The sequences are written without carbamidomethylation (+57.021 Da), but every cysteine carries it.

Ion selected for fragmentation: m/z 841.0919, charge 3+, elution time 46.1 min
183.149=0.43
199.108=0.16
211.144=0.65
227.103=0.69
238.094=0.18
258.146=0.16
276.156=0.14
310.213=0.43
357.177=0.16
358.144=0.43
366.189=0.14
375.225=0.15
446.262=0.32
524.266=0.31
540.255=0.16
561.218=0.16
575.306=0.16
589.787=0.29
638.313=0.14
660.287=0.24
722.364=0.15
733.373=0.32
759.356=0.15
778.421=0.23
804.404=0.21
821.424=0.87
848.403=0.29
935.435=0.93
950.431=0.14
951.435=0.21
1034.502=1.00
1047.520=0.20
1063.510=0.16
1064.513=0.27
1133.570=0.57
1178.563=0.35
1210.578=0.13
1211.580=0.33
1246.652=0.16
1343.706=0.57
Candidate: (+43.01)-GHKIENVPEMPLVVSDSAEAVEK - medium; alternatively GHK(+43.01)IENVPEMPLVVSDSAEAVEK - very low
These differ only in where the modification sits.
Observed mass: 2520.254 Da
Ion assignments for the first candidate:
183.149 → internal PL-CO
199.108 → internal PE-CO
211.144 → internal PL
227.103 → internal PE
238.094 → b2
258.146 → y2-H2O
276.156 → y2
310.213 → internal PLV
357.177 → internal IEN
358.144 → internal PEM
366.189 → b3
375.225 → y3
446.262 → y4
524.266 → b9²⁺
575.306 → y5
589.787 → b10²⁺
638.313 → b11²⁺
722.364 → b6
733.373 → y7
804.404 → b7-NH3
821.424 → b7
848.403 → y8
935.435 → y9
1034.502 → y10
1047.520 → b9
1133.570 → y11
1178.563 → b10
1246.652 → y12
1343.706 → y13

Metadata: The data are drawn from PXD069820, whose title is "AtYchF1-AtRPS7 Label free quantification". The specimen is from Arabidopsis thaliana. Recorded for this sample: material: whole seedlings; time: 11 days old. Digestion protease: trypsin. Which instrument and fragmentation? Orbitrap Fusion Lumos and HCD.